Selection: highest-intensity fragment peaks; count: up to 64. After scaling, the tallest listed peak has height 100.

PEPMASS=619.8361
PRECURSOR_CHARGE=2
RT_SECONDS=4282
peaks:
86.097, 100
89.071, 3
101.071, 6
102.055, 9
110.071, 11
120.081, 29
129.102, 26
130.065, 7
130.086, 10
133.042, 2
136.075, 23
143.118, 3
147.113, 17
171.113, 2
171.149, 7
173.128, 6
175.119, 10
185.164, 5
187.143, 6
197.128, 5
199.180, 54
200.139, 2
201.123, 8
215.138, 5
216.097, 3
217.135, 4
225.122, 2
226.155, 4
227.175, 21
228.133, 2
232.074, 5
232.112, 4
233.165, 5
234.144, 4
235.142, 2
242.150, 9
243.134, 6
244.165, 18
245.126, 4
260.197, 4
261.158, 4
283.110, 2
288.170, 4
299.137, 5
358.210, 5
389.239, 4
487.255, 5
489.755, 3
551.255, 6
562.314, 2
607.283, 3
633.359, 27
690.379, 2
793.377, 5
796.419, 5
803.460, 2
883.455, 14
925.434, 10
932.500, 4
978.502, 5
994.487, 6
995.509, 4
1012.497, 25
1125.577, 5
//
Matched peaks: 147.11 -> y1; 389.24 -> y3; 633.36 -> y5; 796.42 -> y6; 883.46 -> y7; 1012.50 -> y8; 1125.58 -> y9; 227.18 -> b2; 129.10 -> y1-H2O; 130.09 -> y1-NH3; 994.49 -> y8-H2O; 199.18 -> a2; 215.14 -> internal-LE-CO; 217.14 -> internal-PF-CO; 225.12 -> internal-LE-H2O; 233.17 -> internal-FL-CO; 243.13 -> internal-LE; 245.13 -> internal-PF; 261.16 -> internal-FL; 358.21 -> internal-PFL; 487.26 -> internal-PFLE; 86.10 -> imm L/I; 102.06 -> imm E; 120.08 -> imm F; 136.08 -> imm Y
Sequence: LLESYPFLEK (very high)
Modifications: none
Calculated monoisotopic mass: 1237.6594 Da
Precursor mass error: -1.4 ppm
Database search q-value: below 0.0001
From protein: PUA domain-containing protein (100117852, A0A7M7G8K6)
Residues: 29-38

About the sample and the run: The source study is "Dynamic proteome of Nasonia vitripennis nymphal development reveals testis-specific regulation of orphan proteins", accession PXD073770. This one is from Nasonia vitripennis. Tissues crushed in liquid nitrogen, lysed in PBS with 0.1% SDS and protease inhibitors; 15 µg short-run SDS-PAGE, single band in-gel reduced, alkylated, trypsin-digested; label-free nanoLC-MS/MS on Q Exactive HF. Enzyme used for proteolysis: trypsin. These spectra were measured on Q Exactive HF.